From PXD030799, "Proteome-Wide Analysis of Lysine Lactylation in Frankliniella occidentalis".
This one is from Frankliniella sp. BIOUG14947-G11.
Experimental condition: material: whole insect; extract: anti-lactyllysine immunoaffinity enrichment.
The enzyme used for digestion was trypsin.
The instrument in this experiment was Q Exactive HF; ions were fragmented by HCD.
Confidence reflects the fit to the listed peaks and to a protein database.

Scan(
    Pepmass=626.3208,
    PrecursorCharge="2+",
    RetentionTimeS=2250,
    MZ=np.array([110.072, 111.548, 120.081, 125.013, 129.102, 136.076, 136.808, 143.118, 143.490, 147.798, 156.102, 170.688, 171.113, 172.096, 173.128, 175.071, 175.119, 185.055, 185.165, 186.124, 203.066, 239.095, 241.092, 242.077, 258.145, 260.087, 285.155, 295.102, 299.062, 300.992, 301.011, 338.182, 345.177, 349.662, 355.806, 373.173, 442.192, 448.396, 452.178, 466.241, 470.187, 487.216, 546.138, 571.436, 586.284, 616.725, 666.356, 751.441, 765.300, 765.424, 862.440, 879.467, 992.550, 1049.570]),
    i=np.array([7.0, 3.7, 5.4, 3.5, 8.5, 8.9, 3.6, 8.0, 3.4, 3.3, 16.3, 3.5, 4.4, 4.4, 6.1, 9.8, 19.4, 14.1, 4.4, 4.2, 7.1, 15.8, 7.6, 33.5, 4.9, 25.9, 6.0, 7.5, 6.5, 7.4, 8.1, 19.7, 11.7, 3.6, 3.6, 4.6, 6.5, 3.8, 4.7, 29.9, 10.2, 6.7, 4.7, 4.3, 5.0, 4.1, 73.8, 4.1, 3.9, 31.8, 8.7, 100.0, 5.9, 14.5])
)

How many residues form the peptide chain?
Residue count: 10.

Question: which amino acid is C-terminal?
Residue: arginine (R).

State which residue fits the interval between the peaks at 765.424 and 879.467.
A difference of 114.043 is observed; it matches asparagine (N), residue mass 114.043.

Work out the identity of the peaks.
{"y1": 175.119, "y2": 338.182, "y3": 466.241, "y4": 666.356, "y5": 765.424, "y6": 879.467, "y7": 992.550, "y8": 1049.570, "b2": 203.066, "b3": 260.087, "b4": 373.173, "b5": 487.216, "b6": 586.284, "y6-NH3": 862.440, "b2-H2O": 185.055, "b3-H2O": 242.077, "b5-NH3": 470.187, "a2": 175.071, "a4": 345.177, "internal GL-CO": 143.118, "internal GL": 171.113, "internal SGL": 258.145, "internal GLN": 285.155, "imm(Y)": 136.076}

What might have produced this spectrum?
DSGLNVK[+72.0211]QYR
Posterior probability: 0.90

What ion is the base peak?
The ion at m/z 879.467 is y6, corresponding to the last 6 residues (NVKQYR), charge 1+.

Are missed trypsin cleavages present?
None present.

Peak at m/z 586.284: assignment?
The peak at m/z 586.284 is b6: the first 6 residues (DSGLNV), charge 1+.

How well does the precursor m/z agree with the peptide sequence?
The calculated m/z is 626.3200, so the error is +1.2 ppm.